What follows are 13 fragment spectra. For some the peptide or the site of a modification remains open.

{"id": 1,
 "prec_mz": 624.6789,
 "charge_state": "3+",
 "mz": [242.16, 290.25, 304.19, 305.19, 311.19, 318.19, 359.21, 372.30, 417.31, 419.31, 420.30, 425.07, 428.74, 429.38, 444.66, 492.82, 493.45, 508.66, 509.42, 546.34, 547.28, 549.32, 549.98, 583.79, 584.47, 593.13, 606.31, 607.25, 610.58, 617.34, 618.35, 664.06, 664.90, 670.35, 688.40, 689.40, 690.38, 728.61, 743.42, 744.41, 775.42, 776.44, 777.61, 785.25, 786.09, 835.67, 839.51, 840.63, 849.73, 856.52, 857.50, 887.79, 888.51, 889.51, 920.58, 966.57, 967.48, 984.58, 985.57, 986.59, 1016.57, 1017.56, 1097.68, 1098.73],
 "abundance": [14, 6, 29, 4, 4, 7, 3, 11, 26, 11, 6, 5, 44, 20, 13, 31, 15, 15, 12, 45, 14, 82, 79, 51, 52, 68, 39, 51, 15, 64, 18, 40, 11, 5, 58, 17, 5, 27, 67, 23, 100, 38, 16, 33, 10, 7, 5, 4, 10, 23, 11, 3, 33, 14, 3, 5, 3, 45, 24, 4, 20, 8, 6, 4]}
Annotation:
  304.19 y2 +ER
  417.31 y3 +L
  546.34 y4 +E
  617.34 y5 +A
  688.40 y6 +A
  775.42 y7 +S
  888.51 y8 +I
  444.66 y8²⁺
  1016.57 y9 +Q
  508.66 y9²⁺
  318.19 b2 +(+57.02)-IF
  419.31 b3 +T
  743.42 b6 +PNL
  372.30 b6²⁺
  856.52 b7 +L
  984.58 b8 +Q
  492.82 b8²⁺
  1097.68 b9 +I
  549.32 b9²⁺
  593.13 b10²⁺ +S
  664.06 b12²⁺ +AA
  728.61 b13²⁺ +E
  785.25 b14²⁺ +L
  849.73 b15²⁺ +E
  839.51 b7-NH3
  966.57 b8-H2O
  290.25 a2
  547.28 y4 iso1
  618.35 y5 iso1
  689.40 y6 iso1
  744.41 b6 iso1
  776.44 y7 iso1
  857.50 b7 iso1
  889.51 y8 iso1
  967.48 b8-H2O iso1
  985.57 b8 iso1
  1017.56 y9 iso1
  1098.73 b9 iso1
Match: (+57.02)-IFTPNLLQISAAELER
Assignment confidence: 60%
Lower-ranked matches: something else 40%
Precursor neutral mass: 1871.015 Da

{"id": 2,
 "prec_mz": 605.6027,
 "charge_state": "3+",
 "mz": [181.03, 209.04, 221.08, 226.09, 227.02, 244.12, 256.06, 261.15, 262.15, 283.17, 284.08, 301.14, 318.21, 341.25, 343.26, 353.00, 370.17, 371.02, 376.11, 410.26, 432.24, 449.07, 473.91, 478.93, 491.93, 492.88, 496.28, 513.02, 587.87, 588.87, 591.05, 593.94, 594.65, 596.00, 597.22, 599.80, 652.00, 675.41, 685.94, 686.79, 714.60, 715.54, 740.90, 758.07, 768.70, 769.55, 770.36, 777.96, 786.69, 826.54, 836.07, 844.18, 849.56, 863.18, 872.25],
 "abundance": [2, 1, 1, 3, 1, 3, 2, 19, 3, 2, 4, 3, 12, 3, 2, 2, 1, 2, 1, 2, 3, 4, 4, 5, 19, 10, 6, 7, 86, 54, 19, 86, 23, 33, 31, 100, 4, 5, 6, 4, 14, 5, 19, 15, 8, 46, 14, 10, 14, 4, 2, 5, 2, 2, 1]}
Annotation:
  261.15 y2 +NK
  675.41 y5 +NK(+57.02)D
  432.24 y7²⁺ +ST
  714.60 y11²⁺
  758.07 y12²⁺ +S
  786.69 y13²⁺ +G
  844.18 y14²⁺ +D
  301.14 b3 +QDG
  777.96 b13²⁺
  491.93 y8-H2O²⁺
  226.09 b2-H2O
  284.08 b3-NH3
  768.70 b13-H2O²⁺
  599.80 p-H2O³⁺
Match: QDGSYTYHSTNK(+57.02)DNK
Assignment confidence: 50%
Lower-ranked matches: QDGSYTYHSTNKD(+57.02)NK 20%; something else 30%
These differ only in where the modification sits.
Precursor neutral mass: 1813.786 Da

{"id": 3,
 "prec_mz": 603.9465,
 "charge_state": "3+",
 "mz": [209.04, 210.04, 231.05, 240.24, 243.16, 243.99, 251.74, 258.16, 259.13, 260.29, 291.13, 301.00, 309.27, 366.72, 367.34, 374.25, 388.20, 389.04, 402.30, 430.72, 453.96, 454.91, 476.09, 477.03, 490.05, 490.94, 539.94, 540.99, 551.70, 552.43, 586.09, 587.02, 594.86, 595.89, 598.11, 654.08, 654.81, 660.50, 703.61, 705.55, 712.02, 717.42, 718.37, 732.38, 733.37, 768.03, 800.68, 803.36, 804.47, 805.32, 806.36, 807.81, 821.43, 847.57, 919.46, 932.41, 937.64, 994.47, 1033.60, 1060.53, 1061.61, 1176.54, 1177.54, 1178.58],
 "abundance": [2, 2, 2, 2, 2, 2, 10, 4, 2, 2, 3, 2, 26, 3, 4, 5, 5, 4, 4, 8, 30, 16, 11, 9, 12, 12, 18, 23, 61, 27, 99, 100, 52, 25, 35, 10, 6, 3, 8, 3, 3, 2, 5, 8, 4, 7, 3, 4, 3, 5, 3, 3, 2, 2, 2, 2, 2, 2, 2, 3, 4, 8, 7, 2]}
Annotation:
  374.25 y3 +QAR
  251.74 y4²⁺ +K
  309.27 y5²⁺ +D
  732.38 y6 +N(+0.98)
  366.72 y6²⁺
  430.72 y7²⁺ +K
  654.08 y11²⁺
  703.61 y12²⁺ +V
  768.03 y13²⁺ +E
  821.43 b7
  476.09 b8²⁺ +E
  539.94 b9²⁺ +K
  654.81 b11²⁺ +N(+0.98)D
  258.16 b2-H2O
  388.20 b3-NH3
  803.36 b7-H2O
  932.41 b8-H2O
  1060.53 b9-H2O
  1176.54 b10-NH3
  598.11 p-H2O³⁺
  733.37 y6 iso1
  1177.54 b10-NH3 iso1
Match: QFEVSDDEKN(+0.98)DKQAR
Assignment confidence: 95%
Monoisotopic mass: 1808.8177 Da; Bonds covered: 9 of 14; Precursor neutral mass: 1808.818 Da; Order taken from the database: Q1-F2, S5-D7, Q13-R15

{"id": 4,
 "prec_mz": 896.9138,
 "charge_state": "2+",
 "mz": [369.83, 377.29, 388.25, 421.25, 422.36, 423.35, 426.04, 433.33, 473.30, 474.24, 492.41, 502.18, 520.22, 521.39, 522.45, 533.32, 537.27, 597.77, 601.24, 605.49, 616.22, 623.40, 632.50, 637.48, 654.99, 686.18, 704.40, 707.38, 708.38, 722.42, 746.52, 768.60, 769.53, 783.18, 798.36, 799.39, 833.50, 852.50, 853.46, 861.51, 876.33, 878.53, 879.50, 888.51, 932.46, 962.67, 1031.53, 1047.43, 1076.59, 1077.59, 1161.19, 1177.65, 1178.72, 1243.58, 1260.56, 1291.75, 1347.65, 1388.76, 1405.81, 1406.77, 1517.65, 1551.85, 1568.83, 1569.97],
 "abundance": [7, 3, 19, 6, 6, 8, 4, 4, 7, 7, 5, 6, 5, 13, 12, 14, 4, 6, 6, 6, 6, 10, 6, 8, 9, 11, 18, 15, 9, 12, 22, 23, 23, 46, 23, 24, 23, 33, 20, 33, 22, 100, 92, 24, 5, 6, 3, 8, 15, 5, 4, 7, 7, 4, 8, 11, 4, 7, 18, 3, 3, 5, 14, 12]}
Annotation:
  533.32 y5
  632.50 y6 +V
  746.52 y7 +N
  861.51 y8 +D
  962.67 y9 +T
  1076.59 y10 +N
  1177.65 y11 +T
  1291.75 y12 +N
  1405.81 y13 +N
  1568.83 y14 +Y
  388.25 b3 +SHY
  502.18 b4 +N
  616.22 b5 +N
  932.46 b8 +TNT
  1047.43 b9 +D
  1260.56 b11 +NV
  1347.65 b12 +S
  1517.65 b14 +GL
  422.36 y8-H2O²⁺
  637.48 y12-H2O²⁺
  1388.76 y13-NH3
  1551.85 y14-NH3
  1243.58 b11-NH3
  1077.59 y10 iso1
  1406.77 y13 iso1
  1569.97 y14 iso1
Match: SHYNNTNTDNVSGLTR
Assignment confidence: 99%
Monoisotopic mass: 1791.8136 Da; Bonds covered: 12 of 15; Precursor neutral mass: 1791.813 Da; Cleavage: one end was not made by the enzyme; Order taken from the database: S1-H2, G13-L14, T15-R16

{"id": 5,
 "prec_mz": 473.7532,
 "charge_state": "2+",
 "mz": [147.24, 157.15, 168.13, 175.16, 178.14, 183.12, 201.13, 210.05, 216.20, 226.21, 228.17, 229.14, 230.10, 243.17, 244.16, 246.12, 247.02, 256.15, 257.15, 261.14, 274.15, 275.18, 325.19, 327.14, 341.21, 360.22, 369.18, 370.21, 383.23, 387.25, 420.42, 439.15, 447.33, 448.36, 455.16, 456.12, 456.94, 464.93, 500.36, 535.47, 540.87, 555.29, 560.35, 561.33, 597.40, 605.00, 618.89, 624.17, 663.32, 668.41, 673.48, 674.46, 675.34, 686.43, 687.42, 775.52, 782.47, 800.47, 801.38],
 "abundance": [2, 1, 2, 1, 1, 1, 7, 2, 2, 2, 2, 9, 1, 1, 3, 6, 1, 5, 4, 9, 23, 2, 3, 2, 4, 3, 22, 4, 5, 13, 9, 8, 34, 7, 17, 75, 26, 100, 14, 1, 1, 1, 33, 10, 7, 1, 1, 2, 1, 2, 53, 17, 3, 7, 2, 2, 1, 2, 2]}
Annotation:
  261.14 y2 +NK
  447.33 y3 +W
  560.35 y4 +L
  673.48 y5 +L
  274.15 b2 +D(+57.02)T
  387.25 b3 +L
  500.36 b4 +L
  686.43 b5 +W
  800.47 b6 +N
  244.16 y2-NH3
  256.15 b2-H2O
  369.18 b3-H2O
  668.41 b5-H2O
  246.12 a2
  464.93 p-H2O²⁺
  448.36 y3 iso1
  561.33 y4 iso1
  674.46 y5 iso1
  687.42 b5 iso1
Match: D(+57.02)TLLWNK
Assignment confidence: 40%
Lower-ranked matches: (+57.02)-DTLLWNK 30%; something else 30%
These differ only in where the modification sits.
Precursor neutral mass: 945.492 Da

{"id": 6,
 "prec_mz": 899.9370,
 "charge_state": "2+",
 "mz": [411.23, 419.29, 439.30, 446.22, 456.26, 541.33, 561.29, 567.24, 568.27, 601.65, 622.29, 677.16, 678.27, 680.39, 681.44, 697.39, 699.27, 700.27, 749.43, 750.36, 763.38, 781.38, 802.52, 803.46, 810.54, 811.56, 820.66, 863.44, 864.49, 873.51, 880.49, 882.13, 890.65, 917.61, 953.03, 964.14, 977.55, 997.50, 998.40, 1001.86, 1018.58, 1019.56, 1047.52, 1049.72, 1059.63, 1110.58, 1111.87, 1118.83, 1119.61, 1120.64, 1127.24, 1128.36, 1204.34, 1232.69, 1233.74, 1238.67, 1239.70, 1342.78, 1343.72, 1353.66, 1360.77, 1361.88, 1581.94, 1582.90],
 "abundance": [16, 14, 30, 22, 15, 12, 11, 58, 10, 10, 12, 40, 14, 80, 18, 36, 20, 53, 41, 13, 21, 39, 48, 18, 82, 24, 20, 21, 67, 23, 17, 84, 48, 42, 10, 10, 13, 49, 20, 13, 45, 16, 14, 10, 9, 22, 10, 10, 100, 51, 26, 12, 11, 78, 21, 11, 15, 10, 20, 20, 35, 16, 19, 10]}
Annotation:
  446.22 y4
  561.29 y5 +D
  802.52 y7 +LQ
  917.61 y8 +D
  1018.58 y9 +T
  1119.61 y10 +T
  1232.69 y11 +L
  1360.77 y12 +Q
  749.43 y13²⁺ +H
  439.30 b3 +(+27.99)-C(+57.02)IH
  567.24 b4 +Q
  680.39 b5 +L
  781.38 b6 +T
  997.50 b8 +TD
  1110.58 b9 +L
  1238.67 b10 +Q
  1353.66 b11 +D
  1342.78 y12-H2O
  1343.72 y12-NH3
  763.38 b6-H2O
  864.49 b7-H2O
  411.23 a3
  890.65 p-H2O²⁺
  568.27 b4 iso1
  681.44 b5 iso1
  803.46 y7 iso1
  998.40 b8 iso1
  1019.56 y9 iso1
  1120.64 y10 iso1
  1233.74 y11 iso1
  1361.88 y12 iso1
Match: (+27.99)-C(+57.02)IHQLTTDLQDEVAK
Assignment confidence: 85%
Lower-ranked matches: something else 15%
Monoisotopic mass: 1797.8567 Da; Bonds covered: 10 of 14; Precursor neutral mass: 1797.859 Da; Order taken from the database: C1-I2, E12-K15

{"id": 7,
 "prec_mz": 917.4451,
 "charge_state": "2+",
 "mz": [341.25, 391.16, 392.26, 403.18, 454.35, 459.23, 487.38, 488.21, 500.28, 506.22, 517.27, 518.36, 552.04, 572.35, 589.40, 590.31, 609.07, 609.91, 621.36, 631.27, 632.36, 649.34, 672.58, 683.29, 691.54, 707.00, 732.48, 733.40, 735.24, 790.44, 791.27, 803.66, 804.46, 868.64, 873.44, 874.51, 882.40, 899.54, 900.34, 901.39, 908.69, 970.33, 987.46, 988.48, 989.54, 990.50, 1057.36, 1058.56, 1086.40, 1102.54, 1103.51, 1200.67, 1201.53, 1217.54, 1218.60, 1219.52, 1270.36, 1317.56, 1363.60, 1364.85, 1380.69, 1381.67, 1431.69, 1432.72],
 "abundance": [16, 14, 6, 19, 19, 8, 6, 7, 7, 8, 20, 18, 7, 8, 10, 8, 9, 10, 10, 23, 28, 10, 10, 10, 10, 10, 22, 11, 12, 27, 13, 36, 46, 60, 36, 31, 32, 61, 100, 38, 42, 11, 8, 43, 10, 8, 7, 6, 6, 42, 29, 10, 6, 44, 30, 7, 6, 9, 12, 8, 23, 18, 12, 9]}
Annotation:
  403.18 y3 +NNR
  517.27 y4 +N
  631.27 y5 +N
  873.44 y7 +NK
  988.48 y8 +N(+0.98)
  1103.51 y9 +D
  1217.54 y10 +N
  1380.69 y11 +Y
  804.46 y13²⁺ +NL
  341.25 b3 +LLN
  454.35 b4 +L
  1317.56 b11
  1431.69 b12 +N
  500.28 y4-NH3
  1086.40 y9-NH3
  1363.60 y11-NH3
  589.40 a5
  908.69 p-H2O²⁺
  989.54 y8 iso1
  1218.60 y10 iso1
  1381.67 y11 iso1
  1432.72 b12 iso1
Match: LLNLYNDN(+0.98)NKNNNNR
Assignment confidence: 35%
Lower-ranked matches: LLNLYNDNNKN(+0.98)NNNR 20%; LLNLYN(+0.98)DNNKNNNNR 20%; LLNLYNDNN(+0.98)KNNNNR 15%
These differ only in where the modification sits.
Precursor neutral mass: 1832.876 Da

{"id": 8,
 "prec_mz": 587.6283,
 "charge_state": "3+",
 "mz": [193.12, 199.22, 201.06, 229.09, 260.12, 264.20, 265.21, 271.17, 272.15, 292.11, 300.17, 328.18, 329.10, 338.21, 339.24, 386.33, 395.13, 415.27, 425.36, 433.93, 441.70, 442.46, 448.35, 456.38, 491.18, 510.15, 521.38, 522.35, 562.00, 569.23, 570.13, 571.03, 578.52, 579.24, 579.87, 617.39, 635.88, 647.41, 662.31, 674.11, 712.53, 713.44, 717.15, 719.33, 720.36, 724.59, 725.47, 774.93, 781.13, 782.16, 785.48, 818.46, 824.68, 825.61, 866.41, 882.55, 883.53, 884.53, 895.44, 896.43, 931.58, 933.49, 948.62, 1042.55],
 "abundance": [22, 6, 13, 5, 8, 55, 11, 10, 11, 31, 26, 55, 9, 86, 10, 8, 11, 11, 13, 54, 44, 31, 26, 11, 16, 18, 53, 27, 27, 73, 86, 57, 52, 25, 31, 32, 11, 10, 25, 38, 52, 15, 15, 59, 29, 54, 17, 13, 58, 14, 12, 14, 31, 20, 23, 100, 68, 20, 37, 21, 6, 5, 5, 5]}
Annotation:
  338.21 y2 +YR
  510.15 y3 +D(+57.02)
  617.39 y9²⁺
  674.11 y10²⁺ +L
  724.59 y11²⁺ +T
  781.13 y12²⁺ +L
  824.68 y13²⁺ +S
  201.06 b2 +LS
  415.27 b4 +LT
  712.53 b12²⁺
Match: LSLTLNTHYHAD(+57.02)YR
Assignment confidence: 35%
Lower-ranked matches: LSLTLNTHYH(+57.02)ADYR 25%; LSLTLNTH(+57.02)YHADYR 15%; something else 25%
These differ only in where the modification sits.
Precursor neutral mass: 1759.863 Da

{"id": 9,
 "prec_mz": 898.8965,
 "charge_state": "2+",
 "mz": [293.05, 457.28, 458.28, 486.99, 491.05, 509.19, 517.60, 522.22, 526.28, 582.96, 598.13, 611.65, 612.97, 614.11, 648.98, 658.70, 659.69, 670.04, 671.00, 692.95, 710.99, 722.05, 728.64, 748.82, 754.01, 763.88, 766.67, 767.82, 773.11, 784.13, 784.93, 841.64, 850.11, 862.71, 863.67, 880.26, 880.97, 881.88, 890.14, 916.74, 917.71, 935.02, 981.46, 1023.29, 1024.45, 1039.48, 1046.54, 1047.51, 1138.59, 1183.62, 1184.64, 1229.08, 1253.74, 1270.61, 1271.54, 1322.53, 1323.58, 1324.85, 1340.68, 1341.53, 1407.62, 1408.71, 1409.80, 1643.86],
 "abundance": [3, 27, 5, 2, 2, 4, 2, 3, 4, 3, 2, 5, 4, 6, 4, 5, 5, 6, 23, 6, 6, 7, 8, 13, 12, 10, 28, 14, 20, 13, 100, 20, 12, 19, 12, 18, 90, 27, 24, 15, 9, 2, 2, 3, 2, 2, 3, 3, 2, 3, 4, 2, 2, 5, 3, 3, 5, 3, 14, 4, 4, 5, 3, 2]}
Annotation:
  457.28 y4
  1047.51 y9
  1184.64 y10 +H
  1408.71 y12 +HS
  526.28 b4
  1024.45 b8
  1138.59 b9 +N
  1340.68 b11 +SN(+0.98)
  671.00 b11²⁺
  1253.74 y11-H2O
  509.19 b4-NH3
  1322.53 b11-H2O
  1323.58 b11-NH3
  773.11 y7 or y13²⁺
  890.14 p-H2O²⁺
  458.28 y4 iso1
  1341.53 b11 iso1
  1409.80 y12 iso1
Match: NHHHSHHHNSN(+0.98)GPQR
Assignment confidence: 90%
Monoisotopic mass: 1795.7748 Da; Bonds covered: 7 of 14; Precursor neutral mass: 1795.778 Da; Order taken from the database: N1-H3, S10-N11, G12-R15

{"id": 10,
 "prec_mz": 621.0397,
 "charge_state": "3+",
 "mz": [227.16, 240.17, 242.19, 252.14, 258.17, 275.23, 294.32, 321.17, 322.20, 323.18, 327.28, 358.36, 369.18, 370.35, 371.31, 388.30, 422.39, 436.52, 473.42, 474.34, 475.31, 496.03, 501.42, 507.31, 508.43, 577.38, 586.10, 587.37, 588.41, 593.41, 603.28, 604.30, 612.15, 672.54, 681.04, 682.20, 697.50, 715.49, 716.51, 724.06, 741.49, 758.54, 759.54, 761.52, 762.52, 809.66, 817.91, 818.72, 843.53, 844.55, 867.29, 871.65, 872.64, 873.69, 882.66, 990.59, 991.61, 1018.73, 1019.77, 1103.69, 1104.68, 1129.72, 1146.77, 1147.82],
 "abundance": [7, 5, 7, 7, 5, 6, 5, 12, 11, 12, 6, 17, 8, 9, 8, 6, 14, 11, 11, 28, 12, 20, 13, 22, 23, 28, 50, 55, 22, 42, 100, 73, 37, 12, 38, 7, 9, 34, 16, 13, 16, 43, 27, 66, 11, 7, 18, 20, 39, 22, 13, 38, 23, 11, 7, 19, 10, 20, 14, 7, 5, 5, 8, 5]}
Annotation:
  275.23 y2 +KK
  388.30 y3 +L
  501.42 y4 +L
  758.54 y6 +QE
  871.65 y7 +L
  436.52 y7²⁺
  1018.73 y8 +F
  1146.77 y9 +Q
  327.28 b2 +(+57.02)-RI
  474.34 b3 +F
  587.37 b4 +L
  294.32 b4²⁺
  715.49 b5 +Q
  358.36 b5²⁺
  843.53 b6 +Q
  422.39 b6²⁺
  990.59 b7 +F
  496.03 b7²⁺
  1103.69 b8 +L
  681.04 b10²⁺ +QE
  258.17 y2-NH3
  370.35 y3-H2O
  741.49 y6-NH3
  1129.72 y9-NH3
  697.50 b5-H2O
  475.31 b3 iso1
  588.41 b4 iso1
  716.51 b5 iso1
  844.55 b6 iso1
  872.64 y7 iso1
  991.61 b7 iso1
  1019.77 y8 iso1
  1104.68 b8 iso1
  1147.82 y9 iso1
Match: (+57.02)-RIFLQQFLQELLKK
Assignment confidence: 70%
Lower-ranked matches: something else 30%
Precursor neutral mass: 1860.097 Da

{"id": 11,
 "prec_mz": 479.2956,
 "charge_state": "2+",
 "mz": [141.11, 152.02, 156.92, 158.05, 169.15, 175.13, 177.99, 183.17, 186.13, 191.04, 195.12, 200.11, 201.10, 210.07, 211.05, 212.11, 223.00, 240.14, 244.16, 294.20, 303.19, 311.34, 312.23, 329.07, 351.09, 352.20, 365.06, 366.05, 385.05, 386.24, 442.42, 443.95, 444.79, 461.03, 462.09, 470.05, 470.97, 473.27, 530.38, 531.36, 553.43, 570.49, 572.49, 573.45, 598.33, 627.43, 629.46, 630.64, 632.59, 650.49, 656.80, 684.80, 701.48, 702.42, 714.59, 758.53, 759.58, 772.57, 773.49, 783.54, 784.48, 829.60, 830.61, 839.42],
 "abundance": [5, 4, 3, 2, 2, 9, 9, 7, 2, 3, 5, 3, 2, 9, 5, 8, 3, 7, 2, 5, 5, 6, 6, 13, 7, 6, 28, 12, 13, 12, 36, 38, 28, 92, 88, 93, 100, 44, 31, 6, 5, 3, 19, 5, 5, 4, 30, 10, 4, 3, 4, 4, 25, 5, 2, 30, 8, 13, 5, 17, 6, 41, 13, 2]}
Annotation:
  175.13 y1 +R
  473.27 y3 +LK(+57.02)
  530.38 y4 +G
  629.46 y5 +V
  758.53 y6 +E
  829.60 y7 +A
  200.11 b2 +KA
  598.33 b6
  783.54 b7 +K(+57.02)
  183.17 b2-NH3
  311.34 b3-H2O
  312.23 b3-NH3
  470.05 p-H2O²⁺
  531.36 y4 iso1
  630.64 y5 iso1
  759.58 y6 iso1
  784.48 b7 iso1
  830.61 y7 iso1
Match: KAEVGLK(+57.02)R
Assignment confidence: 50%
Lower-ranked matches: (+57.02)-KAEVGLKR 10%; K(+57.02)AEVGLKR 10%; something else 30%
These differ only in where the modification sits.
Precursor neutral mass: 956.577 Da

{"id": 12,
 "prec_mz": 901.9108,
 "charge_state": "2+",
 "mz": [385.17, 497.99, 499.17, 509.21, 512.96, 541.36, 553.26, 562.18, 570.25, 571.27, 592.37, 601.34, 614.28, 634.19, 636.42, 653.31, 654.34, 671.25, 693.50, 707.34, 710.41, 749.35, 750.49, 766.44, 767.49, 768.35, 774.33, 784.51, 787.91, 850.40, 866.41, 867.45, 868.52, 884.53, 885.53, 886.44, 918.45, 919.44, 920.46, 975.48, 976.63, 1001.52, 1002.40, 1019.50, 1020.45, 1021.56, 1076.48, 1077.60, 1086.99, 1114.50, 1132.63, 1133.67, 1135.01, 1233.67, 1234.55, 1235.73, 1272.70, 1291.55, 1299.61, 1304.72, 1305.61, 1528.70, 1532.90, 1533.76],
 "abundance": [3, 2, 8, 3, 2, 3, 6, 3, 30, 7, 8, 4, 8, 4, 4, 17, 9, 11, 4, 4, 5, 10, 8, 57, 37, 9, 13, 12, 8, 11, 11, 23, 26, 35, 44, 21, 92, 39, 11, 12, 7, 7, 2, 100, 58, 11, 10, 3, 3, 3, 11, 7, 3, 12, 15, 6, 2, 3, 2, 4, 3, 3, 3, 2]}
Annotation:
  592.37 y5
  707.34 y6 +D
  918.45 y8 +PN
  1019.50 y9 +T
  1132.63 y10 +L
  1233.67 y11 +T
  1304.72 y12 +A
  1532.90 y14 +NN
  385.17 b3 +(+57.02)-VNN
  499.17 b4 +N
  570.25 b5 +A
  671.25 b6 +T
  784.51 b7 +L
  885.53 b8 +T
  1001.52 y9-H2O
  1114.50 y10-H2O
  553.26 b5-NH3
  653.31 b6-H2O
  766.44 b7-H2O
  867.45 b8-H2O
  868.52 b8-NH3
  571.27 b5 iso1
  767.49 b7-H2O iso1
  886.44 b8 iso1
  919.44 y8 iso1
  1020.45 y9 iso1
  1133.67 y10 iso1
  1305.61 y12 iso1
  1533.76 y14 iso1
Match: (+57.02)-VNNNATLTPNDSNDEK
Assignment confidence: 70%
Lower-ranked matches: something else 30%
Precursor neutral mass: 1801.807 Da

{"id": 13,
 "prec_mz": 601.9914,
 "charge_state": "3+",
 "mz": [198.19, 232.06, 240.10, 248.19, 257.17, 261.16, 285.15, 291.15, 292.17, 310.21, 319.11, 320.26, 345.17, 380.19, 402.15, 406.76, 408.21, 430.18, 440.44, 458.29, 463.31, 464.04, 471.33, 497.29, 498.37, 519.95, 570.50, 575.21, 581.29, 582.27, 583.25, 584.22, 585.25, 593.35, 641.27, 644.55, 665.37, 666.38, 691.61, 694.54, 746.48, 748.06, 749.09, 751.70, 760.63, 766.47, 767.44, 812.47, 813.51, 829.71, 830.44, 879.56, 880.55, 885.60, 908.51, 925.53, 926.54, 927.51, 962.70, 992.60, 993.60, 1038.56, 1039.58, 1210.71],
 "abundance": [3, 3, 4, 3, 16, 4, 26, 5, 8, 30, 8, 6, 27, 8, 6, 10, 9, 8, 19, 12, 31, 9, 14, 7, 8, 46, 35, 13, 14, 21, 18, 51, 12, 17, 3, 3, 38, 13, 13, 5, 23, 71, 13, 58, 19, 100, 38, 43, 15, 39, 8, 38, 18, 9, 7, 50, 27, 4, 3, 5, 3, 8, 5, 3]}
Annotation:
  310.21 y2 +YK
  665.37 y5 +NQL
  766.47 y6 +T
  879.56 y7 +L
  440.44 y7²⁺
  992.60 y8 +L
  760.63 y13²⁺
  285.15 b2 +(+57.02)-NI
  498.37 b4 +NV
  812.47 b7 +QDA
  406.76 b7²⁺
  925.53 b8 +L
  463.31 b8²⁺
  1038.56 b9 +L
  519.95 b9²⁺
  570.50 b10²⁺ +T
  691.61 b12²⁺ +NQ
  748.06 b13²⁺ +L
  829.71 b14²⁺ +Y
  292.17 y2-H2O
  694.54 y12-H2O²⁺
  908.51 b8-NH3
  257.17 a2
  666.38 y5 iso1
  767.44 y6 iso1
  813.51 b7 iso1
  880.55 y7 iso1
  926.54 b8 iso1
  993.60 y8 iso1
  1039.58 b9 iso1
Match: (+57.02)-NINVQDALLTNQLYK
Assignment confidence: 65%
Lower-ranked matches: something else 35%
Precursor neutral mass: 1802.952 Da

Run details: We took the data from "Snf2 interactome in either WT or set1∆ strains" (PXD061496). The sample analysed here came from Saccharomyces cerevisiae. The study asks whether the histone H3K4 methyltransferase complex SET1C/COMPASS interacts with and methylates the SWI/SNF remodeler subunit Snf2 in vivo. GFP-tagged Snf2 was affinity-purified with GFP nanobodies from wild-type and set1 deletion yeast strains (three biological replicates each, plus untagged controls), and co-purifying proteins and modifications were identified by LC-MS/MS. Proteins were cut into peptides with trypsin. The instrument in this experiment was Orbitrap Fusion. Fragments were measured at unit resolution, so match them within 0.5 m/z.